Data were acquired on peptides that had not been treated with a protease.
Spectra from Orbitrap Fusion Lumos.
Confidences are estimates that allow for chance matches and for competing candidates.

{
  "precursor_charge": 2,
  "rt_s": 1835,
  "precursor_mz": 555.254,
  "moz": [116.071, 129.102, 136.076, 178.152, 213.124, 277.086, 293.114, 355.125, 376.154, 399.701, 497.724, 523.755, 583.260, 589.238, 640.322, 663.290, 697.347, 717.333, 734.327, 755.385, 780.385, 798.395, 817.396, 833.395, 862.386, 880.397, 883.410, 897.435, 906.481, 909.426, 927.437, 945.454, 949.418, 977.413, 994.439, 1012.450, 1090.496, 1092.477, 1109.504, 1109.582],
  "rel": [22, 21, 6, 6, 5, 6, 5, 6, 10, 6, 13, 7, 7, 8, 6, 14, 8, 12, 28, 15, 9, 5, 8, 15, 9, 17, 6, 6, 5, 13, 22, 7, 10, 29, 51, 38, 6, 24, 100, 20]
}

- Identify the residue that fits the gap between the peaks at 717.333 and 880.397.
  With a residue mass of 163.063, tyrosine (Y) matches the gap of 163.064.

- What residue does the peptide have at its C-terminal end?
  P, that is, proline.

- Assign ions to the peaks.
  116.071 y1 +P | 755.385 y6 | 355.125 b3 +(-17.03)-QEN | 589.238 b5 +PH | 717.333 b6 +K | 880.397 b7 +Y | 994.439 b8 +N | 497.724 b8++ | 376.154 y3-NH3 | 862.386 b7-H2O | 977.413 b8-NH3 | 1109.504 parent | 640.322 PHKYN internal | 136.076 Y immonium

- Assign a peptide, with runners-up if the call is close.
  (-17.03)-QENPHKYNP
ID confidence: 0.99

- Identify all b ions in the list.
  b3, b5, b6, b7 and b8.